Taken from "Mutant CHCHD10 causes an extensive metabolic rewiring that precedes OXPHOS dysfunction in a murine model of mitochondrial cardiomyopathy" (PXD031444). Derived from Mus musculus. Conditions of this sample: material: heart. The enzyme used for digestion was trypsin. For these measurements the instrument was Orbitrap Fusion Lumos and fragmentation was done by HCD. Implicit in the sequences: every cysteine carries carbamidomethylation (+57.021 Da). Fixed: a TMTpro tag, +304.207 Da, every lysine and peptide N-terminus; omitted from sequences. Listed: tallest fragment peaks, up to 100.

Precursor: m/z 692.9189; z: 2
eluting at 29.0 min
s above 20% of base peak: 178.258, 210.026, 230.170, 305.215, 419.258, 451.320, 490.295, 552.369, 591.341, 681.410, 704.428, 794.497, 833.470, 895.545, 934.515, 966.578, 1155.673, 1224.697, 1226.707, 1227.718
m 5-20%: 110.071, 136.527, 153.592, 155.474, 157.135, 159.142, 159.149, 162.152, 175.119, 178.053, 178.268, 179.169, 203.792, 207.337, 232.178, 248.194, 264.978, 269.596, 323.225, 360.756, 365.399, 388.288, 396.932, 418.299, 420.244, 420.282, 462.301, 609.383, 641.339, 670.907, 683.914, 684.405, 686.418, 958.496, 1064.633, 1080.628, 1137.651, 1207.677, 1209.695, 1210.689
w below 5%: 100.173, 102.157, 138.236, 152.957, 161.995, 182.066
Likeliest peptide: NATLETK - confident
Precursor mass error: +1.0 ppm | Bond coverage: 6 of 6 | Neutral mass: 1383.823 Da | Residues the ladder does not order: none
Fragment annotation: 305.215: whole tag | 419.258: b1 | 451.320: y1 | 462.301: a2 | 490.295: b2 | 552.369: y2 | 591.341: b3 | 681.410: y3 | 683.914: p-H2O++ | 684.405: p-NH3++ | 686.418: b4-H2O | 704.428: b4 | 794.497: y4 | 833.470: b5 | 895.545: y5 | 934.515: b6 | 966.578: y6